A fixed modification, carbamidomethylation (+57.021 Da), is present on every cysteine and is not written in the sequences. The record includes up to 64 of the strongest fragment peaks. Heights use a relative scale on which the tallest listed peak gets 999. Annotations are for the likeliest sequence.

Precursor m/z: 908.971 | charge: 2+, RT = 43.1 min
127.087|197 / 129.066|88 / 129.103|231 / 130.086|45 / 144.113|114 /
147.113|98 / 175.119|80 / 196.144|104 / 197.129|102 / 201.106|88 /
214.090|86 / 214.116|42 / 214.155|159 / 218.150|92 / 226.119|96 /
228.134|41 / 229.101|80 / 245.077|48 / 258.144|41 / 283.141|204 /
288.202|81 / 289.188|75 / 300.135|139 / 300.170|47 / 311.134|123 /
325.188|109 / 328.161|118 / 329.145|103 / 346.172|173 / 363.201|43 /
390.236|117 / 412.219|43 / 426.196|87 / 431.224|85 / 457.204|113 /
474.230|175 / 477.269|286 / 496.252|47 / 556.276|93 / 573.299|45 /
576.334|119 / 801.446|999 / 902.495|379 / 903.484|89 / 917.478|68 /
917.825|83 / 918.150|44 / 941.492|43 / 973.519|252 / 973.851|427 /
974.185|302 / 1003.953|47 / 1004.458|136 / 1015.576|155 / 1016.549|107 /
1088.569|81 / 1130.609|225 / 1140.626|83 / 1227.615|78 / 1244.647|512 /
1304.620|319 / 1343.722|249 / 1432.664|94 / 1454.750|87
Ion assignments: 147.113 y1 +K | 218.150 y2 +A | 289.188 y3 +A | 390.236 y4 +T | 477.269 y5 +S | 576.334 y6 +V | 801.446 y8 +PQ | 902.495 y9 +T | 1015.576 y10 +L | 1130.609 y11 +D | 1244.647 y12 +N | 1343.722 y13 +V | 346.172 b3 +SSK(carb) | 474.230 b4 +Q | 573.299 b5 +V | 129.103 y1-H2O | 130.086 y1-NH3 | 1227.615 y12-NH3 | 1454.750 y14-NH3 | 328.161 b3-H2O | 329.145 b3-NH3 | 457.204 b4-NH3 | 556.276 b5-NH3 | 226.119 int(PQ) | 228.134 int(QV) | 325.188 int(PQV) | 412.219 int(PQVS)
Possible peptides:
1. SSK(carb)QVNDLTPQVSTAAK: 90%
Modifications: carbamylation on K3
Theoretical neutral mass: 1815.9327 Da
Matched intensity: 53%
Species: Dreissena polymorpha
Neutral mass: 1815.927 Da
Order not shown by the fragments: S1-K3, P10-Q11

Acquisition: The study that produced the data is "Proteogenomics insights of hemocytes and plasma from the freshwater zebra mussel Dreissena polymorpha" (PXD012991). The specimen is from Dreissena polymorpha. The digesting enzyme was trypsin. Measurements were performed with Q Exactive as the instrument.